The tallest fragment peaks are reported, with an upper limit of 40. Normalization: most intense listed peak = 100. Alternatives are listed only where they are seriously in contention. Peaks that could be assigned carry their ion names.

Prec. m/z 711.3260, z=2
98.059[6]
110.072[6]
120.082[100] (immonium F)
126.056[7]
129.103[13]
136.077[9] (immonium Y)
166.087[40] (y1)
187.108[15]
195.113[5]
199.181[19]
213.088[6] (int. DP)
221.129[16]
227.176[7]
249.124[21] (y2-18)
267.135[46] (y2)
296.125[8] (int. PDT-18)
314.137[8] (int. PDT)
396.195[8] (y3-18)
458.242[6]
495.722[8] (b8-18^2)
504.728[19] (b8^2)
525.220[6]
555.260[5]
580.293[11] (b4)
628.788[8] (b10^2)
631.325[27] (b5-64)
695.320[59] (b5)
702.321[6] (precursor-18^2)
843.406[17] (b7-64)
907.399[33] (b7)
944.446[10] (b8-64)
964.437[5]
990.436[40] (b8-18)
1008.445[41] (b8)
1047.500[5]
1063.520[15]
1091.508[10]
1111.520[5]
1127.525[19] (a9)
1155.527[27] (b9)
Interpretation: RYLM(+15.99)DPDTFTF
Confidence in the match: very strong
Mods: oxidation on M4 | Calculated monoisotopic mass: 1420.6333 Da | Mass error: +2.9 ppm | Matched intensity: 79% | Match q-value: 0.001 | From protein: DNA dC->dU-editing enzyme APOBEC-3B (APOBEC3B, Q9UH17) | Residues: 190-200 | Taxon: Homo sapiens

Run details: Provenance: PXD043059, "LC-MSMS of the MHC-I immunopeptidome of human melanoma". The sample originates from Homo sapiens. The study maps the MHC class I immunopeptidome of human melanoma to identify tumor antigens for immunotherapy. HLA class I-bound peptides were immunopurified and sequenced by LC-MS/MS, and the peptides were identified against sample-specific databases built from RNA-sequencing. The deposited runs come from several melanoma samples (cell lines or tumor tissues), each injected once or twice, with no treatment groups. Sample conditions: extract: MHC class I immunoprecipitated peptides. Data were acquired on peptides that had not been treated with a protease. The spectra were recorded on orbitrap.